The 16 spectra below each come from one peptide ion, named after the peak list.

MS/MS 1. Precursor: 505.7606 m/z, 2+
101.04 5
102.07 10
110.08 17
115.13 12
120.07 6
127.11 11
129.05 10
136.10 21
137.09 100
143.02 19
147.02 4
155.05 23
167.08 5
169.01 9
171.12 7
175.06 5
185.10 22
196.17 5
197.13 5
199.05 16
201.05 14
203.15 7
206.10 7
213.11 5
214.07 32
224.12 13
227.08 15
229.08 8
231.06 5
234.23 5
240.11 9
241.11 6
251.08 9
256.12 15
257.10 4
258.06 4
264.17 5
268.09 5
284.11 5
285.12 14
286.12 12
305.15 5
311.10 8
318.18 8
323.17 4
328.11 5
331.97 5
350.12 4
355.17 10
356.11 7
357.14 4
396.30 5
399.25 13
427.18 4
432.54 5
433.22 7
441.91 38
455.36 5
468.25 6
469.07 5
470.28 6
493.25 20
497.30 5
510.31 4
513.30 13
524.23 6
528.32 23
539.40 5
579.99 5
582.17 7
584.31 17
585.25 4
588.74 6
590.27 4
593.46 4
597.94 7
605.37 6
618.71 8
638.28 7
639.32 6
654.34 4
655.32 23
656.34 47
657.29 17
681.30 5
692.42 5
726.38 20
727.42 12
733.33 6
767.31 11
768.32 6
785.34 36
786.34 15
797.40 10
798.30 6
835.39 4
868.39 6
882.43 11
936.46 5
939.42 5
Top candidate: AGPEQELTR[+10.0083]
Posterior probability: 99%
Peak identities:
- 185.10: y1
- 286.12: y2
- 399.25: y3
- 528.32: y4
- 656.34: y5
- 785.34: y6
- 882.43: y7
- 441.91: y7²⁺
- 939.42: y8
- 129.05: b2
- 355.17: b4
- 167.08: y1-H2O
- 510.31: y4-H2O
- 101.04: a2
- 657.29: y5 13C
- 786.34: y6 13C

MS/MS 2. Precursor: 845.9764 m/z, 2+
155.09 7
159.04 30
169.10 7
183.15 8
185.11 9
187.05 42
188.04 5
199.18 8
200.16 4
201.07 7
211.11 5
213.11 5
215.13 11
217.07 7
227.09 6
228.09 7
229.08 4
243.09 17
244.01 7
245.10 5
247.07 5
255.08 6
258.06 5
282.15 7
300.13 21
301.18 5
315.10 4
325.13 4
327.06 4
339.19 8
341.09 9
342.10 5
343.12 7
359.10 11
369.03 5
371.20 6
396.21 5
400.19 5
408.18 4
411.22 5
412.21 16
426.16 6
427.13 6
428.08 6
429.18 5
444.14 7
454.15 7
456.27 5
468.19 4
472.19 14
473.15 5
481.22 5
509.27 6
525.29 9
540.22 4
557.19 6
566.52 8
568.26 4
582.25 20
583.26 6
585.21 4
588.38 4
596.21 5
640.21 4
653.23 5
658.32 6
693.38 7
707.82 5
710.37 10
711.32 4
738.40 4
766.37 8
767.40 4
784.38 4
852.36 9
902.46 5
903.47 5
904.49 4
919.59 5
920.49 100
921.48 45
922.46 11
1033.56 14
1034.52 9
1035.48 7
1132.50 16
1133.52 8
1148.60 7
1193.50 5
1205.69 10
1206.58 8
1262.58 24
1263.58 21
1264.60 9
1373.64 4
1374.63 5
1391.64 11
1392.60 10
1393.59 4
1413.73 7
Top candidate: SVLEGGDIPLQGLSGLK[+8.0142]
Posterior probability: 99%
Peak identities:
- 155.09: y1
- 325.13: y3
- 412.21: y4
- 525.29: y5
- 582.25: y6
- 710.37: y7
- 920.49: y9
- 1033.56: y10
- 1205.69: y12
- 1391.64: y14
- 187.05: b2
- 300.13: b3
- 429.18: b4
- 658.32: b7
- 693.38: y7-NH3
- 902.46: y9-H2O
- 903.47: y9-NH3
- 1373.64: y14-H2O
- 1374.63: y14-NH3
- 169.10: b2-H2O
- 282.15: b3-H2O
- 411.22: b4-H2O
- 468.19: b5-H2O
- 640.21: b7-H2O
- 159.04: a2
- 1262.58: y13 or b13-NH3
- 583.26: y6 13C
- 711.32: y7 13C
- 904.49: y9-NH3 13C
- 921.48: y9 13C
- 1034.52: y10 13C
- 1206.58: y12 13C
- 1392.60: y14 13C

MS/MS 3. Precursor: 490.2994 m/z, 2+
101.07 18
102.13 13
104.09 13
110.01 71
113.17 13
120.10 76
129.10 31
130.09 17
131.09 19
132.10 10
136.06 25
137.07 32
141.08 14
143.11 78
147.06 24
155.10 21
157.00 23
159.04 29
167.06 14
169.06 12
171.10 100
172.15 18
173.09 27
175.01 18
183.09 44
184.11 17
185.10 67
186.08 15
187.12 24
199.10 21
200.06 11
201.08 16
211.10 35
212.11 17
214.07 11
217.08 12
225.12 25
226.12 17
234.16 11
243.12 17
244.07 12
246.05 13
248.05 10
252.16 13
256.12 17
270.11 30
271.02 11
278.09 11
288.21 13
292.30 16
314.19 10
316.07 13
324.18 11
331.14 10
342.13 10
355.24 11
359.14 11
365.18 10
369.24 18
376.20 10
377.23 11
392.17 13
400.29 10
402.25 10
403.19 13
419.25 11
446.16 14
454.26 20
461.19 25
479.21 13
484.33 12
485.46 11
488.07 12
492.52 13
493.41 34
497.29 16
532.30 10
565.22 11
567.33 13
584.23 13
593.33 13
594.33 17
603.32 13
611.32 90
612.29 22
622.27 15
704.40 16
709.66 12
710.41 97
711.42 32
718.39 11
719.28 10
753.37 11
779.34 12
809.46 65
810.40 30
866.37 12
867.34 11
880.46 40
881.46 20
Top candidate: VAVVNQIAR[+10.0083]
Posterior probability: 99%
Peak identities:
- 185.10: y1
- 256.12: y2
- 497.29: y4
- 611.32: y5
- 710.41: y6
- 809.46: y7
- 880.46: y8
- 171.10: b2
- 270.11: b3
- 167.06: y1-H2O
- 252.16: b3-H2O
- 143.11: a2
- 369.24: y3 or b4
- 594.33: b6-NH3 or y5-NH3
- 612.29: y5 13C
- 711.42: y6 13C
- 810.40: y7 13C
- 881.46: y8 13C

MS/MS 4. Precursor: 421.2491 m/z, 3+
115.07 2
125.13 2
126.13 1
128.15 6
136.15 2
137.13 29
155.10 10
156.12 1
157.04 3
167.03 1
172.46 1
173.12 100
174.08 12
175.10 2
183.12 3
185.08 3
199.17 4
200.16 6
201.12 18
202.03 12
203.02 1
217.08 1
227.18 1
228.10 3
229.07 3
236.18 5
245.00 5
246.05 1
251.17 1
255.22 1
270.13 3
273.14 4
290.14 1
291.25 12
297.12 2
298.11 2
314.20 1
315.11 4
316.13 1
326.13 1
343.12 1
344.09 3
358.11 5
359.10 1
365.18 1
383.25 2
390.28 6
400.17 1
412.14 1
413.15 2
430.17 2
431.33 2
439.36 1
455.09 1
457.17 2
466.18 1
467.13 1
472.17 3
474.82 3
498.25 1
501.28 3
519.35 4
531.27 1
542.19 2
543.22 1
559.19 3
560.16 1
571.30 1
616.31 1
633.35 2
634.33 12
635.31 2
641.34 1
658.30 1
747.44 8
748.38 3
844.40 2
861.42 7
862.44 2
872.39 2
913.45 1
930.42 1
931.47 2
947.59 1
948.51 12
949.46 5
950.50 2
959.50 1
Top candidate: SLLSNLDEVK[+8.0142]K[+8.0142]
Posterior probability: 99%
Peak identities:
- 155.10: y1
- 291.25: y2
- 390.28: y3
- 519.35: y4
- 634.33: y5
- 747.44: y6
- 861.42: y7
- 431.33: y7²⁺
- 948.51: y8
- 474.82: y8²⁺
- 201.12: b2
- 137.13: y1-H2O
- 501.28: y4-H2O
- 931.47: y8-NH3
- 183.12: b2-H2O
- 173.12: a2
- 635.31: y5 13C
- 748.38: y6 13C
- 862.44: y7 13C
- 949.46: y8 13C

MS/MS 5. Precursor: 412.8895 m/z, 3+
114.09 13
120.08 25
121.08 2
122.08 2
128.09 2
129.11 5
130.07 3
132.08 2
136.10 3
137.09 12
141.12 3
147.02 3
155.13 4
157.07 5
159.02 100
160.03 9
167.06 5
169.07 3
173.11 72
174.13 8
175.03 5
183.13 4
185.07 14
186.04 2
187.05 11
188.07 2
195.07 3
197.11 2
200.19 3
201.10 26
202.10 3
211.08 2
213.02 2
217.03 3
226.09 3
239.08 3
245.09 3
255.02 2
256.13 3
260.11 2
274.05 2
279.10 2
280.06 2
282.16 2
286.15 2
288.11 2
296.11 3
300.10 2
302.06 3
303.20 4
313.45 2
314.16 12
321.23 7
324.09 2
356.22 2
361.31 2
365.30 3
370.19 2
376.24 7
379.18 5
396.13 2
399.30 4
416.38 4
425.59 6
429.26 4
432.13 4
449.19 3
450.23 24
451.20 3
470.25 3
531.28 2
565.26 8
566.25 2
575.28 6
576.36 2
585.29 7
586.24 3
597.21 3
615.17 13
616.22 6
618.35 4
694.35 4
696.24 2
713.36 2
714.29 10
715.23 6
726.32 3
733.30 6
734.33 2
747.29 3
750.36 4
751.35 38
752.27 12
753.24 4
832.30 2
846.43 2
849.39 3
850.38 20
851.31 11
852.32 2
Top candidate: SVSLVGEDER[+10.0083]K[+8.0142]
Posterior probability: 99%
Peak identities:
- 155.13: y1
- 321.23: y2
- 450.23: y3
- 565.26: y4
- 694.35: y5
- 751.35: y6
- 850.38: y7
- 575.28: y10²⁺
- 187.05: b2
- 137.09: y1-H2O
- 303.20: y2-H2O
- 169.07: b2-H2O
- 256.13: b3-H2O
- 159.02: a2
- 451.20: y3 13C
- 566.25: y4 13C
- 752.27: y6 13C
- 851.31: y7 13C

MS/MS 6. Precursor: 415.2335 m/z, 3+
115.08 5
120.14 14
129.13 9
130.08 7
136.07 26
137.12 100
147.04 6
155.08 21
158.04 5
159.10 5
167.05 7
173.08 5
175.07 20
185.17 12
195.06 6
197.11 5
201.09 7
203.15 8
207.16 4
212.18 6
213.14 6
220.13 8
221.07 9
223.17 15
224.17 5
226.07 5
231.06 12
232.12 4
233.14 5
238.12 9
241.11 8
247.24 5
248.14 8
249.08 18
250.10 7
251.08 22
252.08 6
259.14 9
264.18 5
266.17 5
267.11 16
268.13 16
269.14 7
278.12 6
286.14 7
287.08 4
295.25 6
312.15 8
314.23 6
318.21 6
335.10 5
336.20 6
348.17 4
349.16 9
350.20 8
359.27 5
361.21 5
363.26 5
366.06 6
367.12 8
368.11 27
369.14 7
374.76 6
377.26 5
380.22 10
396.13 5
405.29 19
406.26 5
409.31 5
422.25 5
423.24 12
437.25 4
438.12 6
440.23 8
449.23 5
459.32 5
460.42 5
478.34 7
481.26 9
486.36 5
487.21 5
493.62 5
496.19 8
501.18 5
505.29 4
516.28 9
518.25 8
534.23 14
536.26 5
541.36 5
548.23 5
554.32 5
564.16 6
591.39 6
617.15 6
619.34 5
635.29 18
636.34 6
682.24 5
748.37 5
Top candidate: TK[+8.0142]EELTEHIK[+8.0142]
Posterior probability: 99%
Peak identities:
- 155.08: y1
- 268.13: y2
- 405.29: y3
- 534.23: y4
- 635.29: y5
- 748.37: y6
- 238.12: b2
- 367.12: b3
- 496.19: b4
- 249.08: b4²⁺
- 137.12: y1-H2O
- 516.28: y4-H2O
- 220.13: b2-H2O
- 221.07: b2-NH3
- 349.16: b3-H2O
- 406.26: y3 13C
- 636.34: y5 13C

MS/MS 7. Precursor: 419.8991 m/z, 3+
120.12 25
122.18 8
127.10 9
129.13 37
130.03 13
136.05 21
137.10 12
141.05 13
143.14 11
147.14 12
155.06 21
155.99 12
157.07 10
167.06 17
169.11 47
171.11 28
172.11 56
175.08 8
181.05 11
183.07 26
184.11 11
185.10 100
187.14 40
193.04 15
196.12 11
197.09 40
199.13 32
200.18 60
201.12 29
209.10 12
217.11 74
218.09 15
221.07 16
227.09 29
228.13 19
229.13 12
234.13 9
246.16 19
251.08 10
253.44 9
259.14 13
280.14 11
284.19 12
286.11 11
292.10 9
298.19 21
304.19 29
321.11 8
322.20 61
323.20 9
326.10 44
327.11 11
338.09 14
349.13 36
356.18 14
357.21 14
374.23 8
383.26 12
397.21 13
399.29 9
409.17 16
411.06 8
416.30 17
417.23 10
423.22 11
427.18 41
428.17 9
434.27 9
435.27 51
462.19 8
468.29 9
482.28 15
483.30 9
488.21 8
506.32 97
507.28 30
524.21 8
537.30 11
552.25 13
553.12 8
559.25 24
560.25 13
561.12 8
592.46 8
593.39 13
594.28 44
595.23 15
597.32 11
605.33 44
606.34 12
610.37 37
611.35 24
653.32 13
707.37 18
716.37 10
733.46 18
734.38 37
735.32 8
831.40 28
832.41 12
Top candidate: TPVEPEVAIHR[+10.0083]
Posterior probability: 99%
Peak identities:
- 185.10: y1
- 322.20: y2
- 435.27: y3
- 506.32: y4
- 605.33: y5
- 734.38: y6
- 831.40: y7
- 416.30: y7²⁺
- 321.11: y8³⁺
- 199.13: b2
- 298.19: b3
- 427.18: b4
- 524.21: b5
- 653.32: b6
- 537.30: b10²⁺
- 167.06: y1-H2O
- 304.19: y2-H2O
- 181.05: b2-H2O
- 280.14: b3-H2O
- 409.17: b4-H2O
- 171.11: a2
- 428.17: b4 13C
- 507.28: y4 13C
- 606.34: y5 13C
- 735.32: y6 13C
- 832.41: y7 13C

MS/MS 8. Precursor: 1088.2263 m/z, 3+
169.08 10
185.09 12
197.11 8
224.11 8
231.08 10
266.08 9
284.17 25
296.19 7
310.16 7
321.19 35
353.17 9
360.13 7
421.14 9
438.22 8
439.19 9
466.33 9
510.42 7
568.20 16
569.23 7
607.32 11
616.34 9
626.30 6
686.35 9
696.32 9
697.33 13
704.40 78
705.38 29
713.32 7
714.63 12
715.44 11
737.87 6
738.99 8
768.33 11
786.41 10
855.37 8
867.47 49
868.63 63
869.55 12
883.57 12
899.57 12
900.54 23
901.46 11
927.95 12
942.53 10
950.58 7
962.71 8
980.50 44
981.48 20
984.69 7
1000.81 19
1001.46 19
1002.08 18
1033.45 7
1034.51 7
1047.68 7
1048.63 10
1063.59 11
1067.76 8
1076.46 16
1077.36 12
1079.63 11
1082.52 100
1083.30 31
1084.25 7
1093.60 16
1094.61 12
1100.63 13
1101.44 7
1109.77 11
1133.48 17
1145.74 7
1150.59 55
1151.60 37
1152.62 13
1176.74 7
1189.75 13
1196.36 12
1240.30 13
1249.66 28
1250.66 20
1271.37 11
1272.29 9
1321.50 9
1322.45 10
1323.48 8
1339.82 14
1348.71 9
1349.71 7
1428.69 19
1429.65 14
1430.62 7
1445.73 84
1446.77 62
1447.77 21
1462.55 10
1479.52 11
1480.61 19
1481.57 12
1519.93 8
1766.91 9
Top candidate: QPTEEEASSK[+8.0142]EDSAPSK[+8.0142]PVVGIIYPPPEVR[+10.0083]
Posterior probability: 99%
Peak identities:
- 185.09: y1
- 284.17: y2
- 510.42: y4
- 607.32: y5
- 704.40: y6
- 867.47: y7
- 980.50: y8
- 1093.60: y9
- 1150.59: y10
- 1249.66: y11
- 1348.71: y12
- 1445.73: y13
- 883.57: y16²⁺
- 962.71: y18²⁺
- 1196.36: y22²⁺
- 1339.82: y25²⁺
- 686.35: y6-H2O
- 310.16: b3-NH3
- 438.22: b4-H2O
- 439.19: b4-NH3
- 568.20: b5-NH3
- 696.32: b6-H2O
- 697.33: b6-NH3
- 855.37: b8-NH3
- 1321.50: b12-H2O
- 1479.52: b14-H2O
- 1480.61: b14-NH3
- 900.54: b17-H2O²⁺
- 1189.75: b23-H2O²⁺
- 1082.52: prec-H2O³⁺
- 569.23: b5-NH3 13C
- 705.38: y6 13C
- 981.48: y8 13C
- 1094.61: y9 13C
- 1151.60: y10 13C
- 1250.66: y11 13C
- 1349.71: y12 13C
- 1446.77: y13 13C
- 1481.57: b14-NH3 13C

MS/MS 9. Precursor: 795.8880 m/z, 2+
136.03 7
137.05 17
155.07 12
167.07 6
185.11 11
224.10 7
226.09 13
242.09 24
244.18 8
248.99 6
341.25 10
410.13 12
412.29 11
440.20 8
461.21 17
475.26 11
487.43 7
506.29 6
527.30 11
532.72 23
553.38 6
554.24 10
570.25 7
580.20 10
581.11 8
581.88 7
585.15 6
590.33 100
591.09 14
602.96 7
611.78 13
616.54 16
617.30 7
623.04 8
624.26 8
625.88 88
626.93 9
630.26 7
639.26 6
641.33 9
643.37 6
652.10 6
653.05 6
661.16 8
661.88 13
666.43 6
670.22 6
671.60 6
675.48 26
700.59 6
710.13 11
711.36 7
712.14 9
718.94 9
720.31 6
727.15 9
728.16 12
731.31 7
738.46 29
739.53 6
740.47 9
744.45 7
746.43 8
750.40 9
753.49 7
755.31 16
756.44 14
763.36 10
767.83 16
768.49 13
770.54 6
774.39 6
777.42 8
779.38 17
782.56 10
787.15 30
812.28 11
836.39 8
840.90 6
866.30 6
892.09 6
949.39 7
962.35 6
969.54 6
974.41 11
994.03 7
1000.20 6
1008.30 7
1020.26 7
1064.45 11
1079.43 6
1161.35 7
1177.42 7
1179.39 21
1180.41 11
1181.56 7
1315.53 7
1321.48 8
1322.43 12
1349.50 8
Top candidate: R[+10.0083]QDTLMGHDDAVSK[+8.0142]
Posterior probability: 99%
Peak identities:
- 155.07: y1
- 242.09: y2
- 341.25: y3
- 412.29: y4
- 527.30: y5
- 779.38: y7
- 836.39: y8
- 410.13: b3
- 624.26: b5
- 755.31: b6
- 812.28: b7
- 1064.45: b9
- 1179.39: b10
- 590.33: b10²⁺
- 625.88: b11²⁺
- 1349.50: b12
- 675.48: b12²⁺
- 718.94: b13²⁺
- 137.05: y1-H2O
- 224.10: y2-H2O
- 1161.35: b10-H2O
- 475.26: b8²⁺ or y9-H2O²⁺
- 787.15: prec-H2O²⁺
- 1180.41: b10 13C

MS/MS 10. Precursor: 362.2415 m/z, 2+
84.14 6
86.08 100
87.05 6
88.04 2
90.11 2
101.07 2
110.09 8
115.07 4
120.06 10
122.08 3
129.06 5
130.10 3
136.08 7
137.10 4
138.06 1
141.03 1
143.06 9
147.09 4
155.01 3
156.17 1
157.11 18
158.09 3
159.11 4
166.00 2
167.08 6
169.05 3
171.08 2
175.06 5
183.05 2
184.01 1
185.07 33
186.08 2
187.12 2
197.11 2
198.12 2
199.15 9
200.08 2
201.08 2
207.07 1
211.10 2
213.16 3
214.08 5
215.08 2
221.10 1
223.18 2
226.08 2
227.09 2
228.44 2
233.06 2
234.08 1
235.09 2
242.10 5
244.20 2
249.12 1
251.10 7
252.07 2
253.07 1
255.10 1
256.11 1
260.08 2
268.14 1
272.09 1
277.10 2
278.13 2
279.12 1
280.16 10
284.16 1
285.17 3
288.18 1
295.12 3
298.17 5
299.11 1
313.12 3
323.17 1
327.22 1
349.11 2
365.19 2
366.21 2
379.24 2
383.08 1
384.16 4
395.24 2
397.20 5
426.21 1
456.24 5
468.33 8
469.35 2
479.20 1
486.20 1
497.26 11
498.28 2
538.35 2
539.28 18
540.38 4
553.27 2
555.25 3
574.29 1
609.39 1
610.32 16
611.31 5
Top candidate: LAAAVLR[+10.0083]
Posterior probability: 98%
Peak identities:
- 298.17: y2
- 397.20: y3
- 468.33: y4
- 610.32: y6
- 280.16: y2-H2O
- 379.24: y3-H2O
- 157.11: a2
- 185.07: y1 or b2
- 539.28: y5 or b6
- 469.35: y4 13C
- 611.31: y6 13C

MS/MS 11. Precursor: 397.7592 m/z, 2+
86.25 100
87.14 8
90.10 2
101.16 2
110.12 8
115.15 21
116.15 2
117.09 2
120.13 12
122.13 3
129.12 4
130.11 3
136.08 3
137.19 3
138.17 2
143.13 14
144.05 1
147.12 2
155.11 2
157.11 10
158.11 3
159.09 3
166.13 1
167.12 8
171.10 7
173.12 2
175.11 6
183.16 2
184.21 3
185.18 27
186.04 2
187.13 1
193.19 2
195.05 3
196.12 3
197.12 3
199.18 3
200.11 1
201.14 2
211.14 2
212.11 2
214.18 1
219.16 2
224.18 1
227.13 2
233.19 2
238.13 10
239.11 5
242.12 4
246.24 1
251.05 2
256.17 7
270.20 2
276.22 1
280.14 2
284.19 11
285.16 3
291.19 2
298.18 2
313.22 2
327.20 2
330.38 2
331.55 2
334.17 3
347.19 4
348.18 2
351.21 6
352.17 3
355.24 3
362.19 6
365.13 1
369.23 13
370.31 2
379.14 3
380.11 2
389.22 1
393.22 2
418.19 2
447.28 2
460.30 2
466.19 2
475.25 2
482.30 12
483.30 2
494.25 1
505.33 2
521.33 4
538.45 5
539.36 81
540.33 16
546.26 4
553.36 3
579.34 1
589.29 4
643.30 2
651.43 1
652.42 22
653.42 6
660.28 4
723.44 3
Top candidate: AAIGLLAR[+10.0083]
Posterior probability: 99%
Peak identities:
- 185.18: y1
- 369.23: y3
- 482.30: y4
- 539.36: y5
- 652.42: y6
- 723.44: y7
- 143.13: b2
- 313.22: b4
- 167.12: y1-H2O
- 351.21: y3-H2O
- 115.15: a2
- 238.13: b3-H2O or y2-H2O
- 86.25: immonium L/I
- 370.31: y3 13C
- 483.30: y4 13C
- 540.33: y5 13C
- 653.42: y6 13C

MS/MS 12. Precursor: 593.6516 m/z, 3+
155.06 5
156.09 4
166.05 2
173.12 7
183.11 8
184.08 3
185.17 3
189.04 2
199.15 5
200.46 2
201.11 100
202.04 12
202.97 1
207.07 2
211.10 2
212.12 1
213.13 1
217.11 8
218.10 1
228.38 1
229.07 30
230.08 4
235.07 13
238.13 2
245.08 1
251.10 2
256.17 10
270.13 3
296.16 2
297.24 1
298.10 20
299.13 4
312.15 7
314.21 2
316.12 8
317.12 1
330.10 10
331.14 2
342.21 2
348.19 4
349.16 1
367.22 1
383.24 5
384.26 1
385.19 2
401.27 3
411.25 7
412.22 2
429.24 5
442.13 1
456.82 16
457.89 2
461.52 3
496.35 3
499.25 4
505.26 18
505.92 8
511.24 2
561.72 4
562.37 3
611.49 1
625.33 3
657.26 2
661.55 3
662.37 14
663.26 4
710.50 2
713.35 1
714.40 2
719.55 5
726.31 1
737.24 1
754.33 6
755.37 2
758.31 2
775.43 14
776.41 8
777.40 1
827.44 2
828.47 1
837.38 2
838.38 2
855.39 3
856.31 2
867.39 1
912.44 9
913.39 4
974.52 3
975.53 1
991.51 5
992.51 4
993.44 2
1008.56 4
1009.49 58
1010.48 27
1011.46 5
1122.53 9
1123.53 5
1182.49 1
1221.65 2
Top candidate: DLLDTVLPHLYNETK[+8.0142]
Posterior probability: 99%
Peak identities:
- 155.06: y1
- 256.17: y2
- 385.19: y3
- 499.25: y4
- 662.37: y5
- 775.43: y6
- 912.44: y7
- 456.82: y7²⁺
- 1009.49: y8
- 505.26: y8²⁺
- 1122.53: y9
- 561.72: y9²⁺
- 1221.65: y10
- 719.55: y12²⁺
- 229.07: b2
- 342.21: b3
- 657.26: b6
- 238.13: y2-H2O
- 991.51: y8-H2O
- 201.11: a2
- 314.21: a3
- 429.24: a4
- 663.26: y5 13C
- 776.41: y6 13C
- 913.39: y7 13C
- 1010.48: y8 13C
- 1123.53: y9 13C

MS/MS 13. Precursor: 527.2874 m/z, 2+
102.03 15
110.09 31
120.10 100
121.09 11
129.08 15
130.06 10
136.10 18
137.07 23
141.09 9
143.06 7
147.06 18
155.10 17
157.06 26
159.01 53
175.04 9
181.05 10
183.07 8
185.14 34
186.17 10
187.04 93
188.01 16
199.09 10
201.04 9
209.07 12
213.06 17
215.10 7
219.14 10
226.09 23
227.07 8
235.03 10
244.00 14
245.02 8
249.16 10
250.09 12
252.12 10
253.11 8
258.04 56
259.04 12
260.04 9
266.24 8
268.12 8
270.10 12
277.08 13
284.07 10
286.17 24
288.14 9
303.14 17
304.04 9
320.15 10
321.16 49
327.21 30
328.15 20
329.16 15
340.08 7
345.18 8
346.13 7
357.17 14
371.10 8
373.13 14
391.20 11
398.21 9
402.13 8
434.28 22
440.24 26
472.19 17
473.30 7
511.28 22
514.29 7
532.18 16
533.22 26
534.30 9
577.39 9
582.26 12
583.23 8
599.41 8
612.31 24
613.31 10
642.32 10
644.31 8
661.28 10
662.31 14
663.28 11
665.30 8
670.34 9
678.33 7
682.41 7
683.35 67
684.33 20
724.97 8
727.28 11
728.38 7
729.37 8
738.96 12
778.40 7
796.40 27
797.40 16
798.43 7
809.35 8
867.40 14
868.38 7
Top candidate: DAALATALGDK[+8.0142]
Posterior probability: 99%
Peak identities:
- 155.10: y1
- 270.10: y2
- 327.21: y3
- 440.24: y4
- 511.28: y5
- 612.31: y6
- 683.35: y7
- 796.40: y8
- 867.40: y9
- 187.04: b2
- 258.04: b3
- 371.10: b4
- 727.28: b8
- 137.07: y1-H2O
- 252.12: y2-H2O
- 665.30: y7-H2O
- 778.40: y8-H2O
- 159.01: a2
- 613.31: y6 13C
- 684.33: y7 13C
- 797.40: y8 13C
- 868.38: y9 13C

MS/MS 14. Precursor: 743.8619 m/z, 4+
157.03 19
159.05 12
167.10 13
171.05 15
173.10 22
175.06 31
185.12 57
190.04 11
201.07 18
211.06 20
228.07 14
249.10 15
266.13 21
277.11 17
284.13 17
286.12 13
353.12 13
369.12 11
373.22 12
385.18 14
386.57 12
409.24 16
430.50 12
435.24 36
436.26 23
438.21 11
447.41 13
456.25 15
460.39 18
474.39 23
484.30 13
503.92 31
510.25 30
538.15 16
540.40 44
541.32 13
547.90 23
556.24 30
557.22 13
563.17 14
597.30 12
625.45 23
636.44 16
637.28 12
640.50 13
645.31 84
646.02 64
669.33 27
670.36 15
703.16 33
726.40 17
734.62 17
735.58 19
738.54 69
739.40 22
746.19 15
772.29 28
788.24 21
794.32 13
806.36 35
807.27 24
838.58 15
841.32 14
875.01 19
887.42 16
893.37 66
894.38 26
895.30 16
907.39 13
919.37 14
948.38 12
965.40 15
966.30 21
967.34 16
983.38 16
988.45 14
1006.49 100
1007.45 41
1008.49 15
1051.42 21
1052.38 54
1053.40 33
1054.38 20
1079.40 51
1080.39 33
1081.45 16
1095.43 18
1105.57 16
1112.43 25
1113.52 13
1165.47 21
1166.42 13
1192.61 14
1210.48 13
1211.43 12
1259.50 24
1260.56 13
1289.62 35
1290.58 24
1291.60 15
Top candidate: IAQNDHDLGDMSTVADPSVISHLFSHR[+10.0083]
Posterior probability: 99%
Peak identities:
- 409.24: y3
- 556.24: y4
- 669.33: y5
- 806.36: y6
- 893.37: y7
- 1006.49: y8
- 503.92: y8²⁺
- 1105.57: y9
- 1192.61: y10
- 1289.62: y11
- 645.31: y11²⁺
- 738.54: y13²⁺
- 838.58: y15²⁺
- 794.32: b7
- 907.39: b8
- 1079.40: b10
- 540.40: b10²⁺
- 1210.48: b11
- 988.45: y8-H2O
- 157.03: a2
- 1051.42: a10
- 167.10: b2-H2O or y1-H2O
- 185.12: y1 or b2
- 557.22: y4 13C
- 670.36: y5 13C
- 807.27: y6 13C
- 894.38: y7 13C
- 1007.45: y8 13C
- 1080.39: b10 13C
- 1211.43: b11 13C
- 1290.58: y11 13C

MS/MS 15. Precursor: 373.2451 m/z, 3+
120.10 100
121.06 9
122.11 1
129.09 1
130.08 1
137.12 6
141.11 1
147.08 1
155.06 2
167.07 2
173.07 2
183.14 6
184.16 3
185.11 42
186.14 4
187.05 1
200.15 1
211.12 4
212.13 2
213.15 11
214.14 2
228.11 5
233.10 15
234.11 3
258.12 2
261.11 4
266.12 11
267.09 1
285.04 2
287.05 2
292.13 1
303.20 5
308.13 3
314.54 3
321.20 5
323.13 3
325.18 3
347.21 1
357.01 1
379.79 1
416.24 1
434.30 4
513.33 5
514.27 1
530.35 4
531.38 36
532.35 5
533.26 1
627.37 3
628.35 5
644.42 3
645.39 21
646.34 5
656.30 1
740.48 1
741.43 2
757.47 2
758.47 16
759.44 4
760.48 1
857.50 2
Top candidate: FLVLNPIK[+8.0142]R[+10.0083]
Posterior probability: 99%
Peak identities:
- 185.11: y1
- 321.20: y2
- 434.30: y3
- 531.38: y4
- 266.12: y4²⁺
- 645.39: y5
- 323.13: y5²⁺
- 758.47: y6
- 261.11: b2
- 167.07: y1-H2O
- 303.20: y2-H2O
- 628.35: y5-NH3
- 741.43: y6-NH3
- 228.11: b4-H2O²⁺
- 233.10: a2
- 120.10: immonium F
- 532.35: y4 13C
- 646.34: y5 13C
- 759.44: y6 13C

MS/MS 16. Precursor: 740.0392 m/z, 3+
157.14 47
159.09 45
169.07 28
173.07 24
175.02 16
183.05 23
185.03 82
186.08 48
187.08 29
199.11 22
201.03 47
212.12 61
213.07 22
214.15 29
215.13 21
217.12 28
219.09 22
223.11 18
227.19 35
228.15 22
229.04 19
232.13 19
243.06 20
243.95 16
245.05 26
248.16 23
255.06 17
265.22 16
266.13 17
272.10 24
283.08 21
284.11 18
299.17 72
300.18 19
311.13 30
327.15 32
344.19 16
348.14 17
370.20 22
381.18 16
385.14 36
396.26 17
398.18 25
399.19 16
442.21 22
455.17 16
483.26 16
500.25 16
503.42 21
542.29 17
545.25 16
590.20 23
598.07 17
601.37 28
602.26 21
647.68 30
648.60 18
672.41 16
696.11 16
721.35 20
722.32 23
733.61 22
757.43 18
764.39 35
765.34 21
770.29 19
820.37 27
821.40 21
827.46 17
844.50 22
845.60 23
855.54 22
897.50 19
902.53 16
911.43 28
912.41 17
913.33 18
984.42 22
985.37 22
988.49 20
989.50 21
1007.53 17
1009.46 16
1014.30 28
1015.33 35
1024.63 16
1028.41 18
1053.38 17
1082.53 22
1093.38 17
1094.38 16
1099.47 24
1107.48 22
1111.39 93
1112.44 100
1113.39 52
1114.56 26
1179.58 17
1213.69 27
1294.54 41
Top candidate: AINVLLEGNPDTHSWEMVGK[+8.0142]
Posterior probability: 99%
Peak identities:
- 212.12: y2
- 311.13: y3
- 442.21: y4
- 757.43: y6
- 844.50: y7
- 1082.53: y9
- 1294.54: y11
- 647.68: y11²⁺
- 911.43: y16²⁺
- 185.03: b2
- 299.17: b3
- 398.18: b4
- 381.18: b4-NH3
- 157.14: a2
- 159.09: immonium W

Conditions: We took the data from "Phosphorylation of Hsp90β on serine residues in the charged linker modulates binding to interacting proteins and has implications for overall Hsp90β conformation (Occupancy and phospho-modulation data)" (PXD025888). The sample was obtained from Homo sapiens. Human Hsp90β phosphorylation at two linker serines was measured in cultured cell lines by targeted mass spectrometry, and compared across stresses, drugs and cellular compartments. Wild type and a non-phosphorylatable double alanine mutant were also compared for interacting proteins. These spectra were measured on Orbitrap Fusion. Fragments were measured at unit resolution, so match them within 0.5 m/z.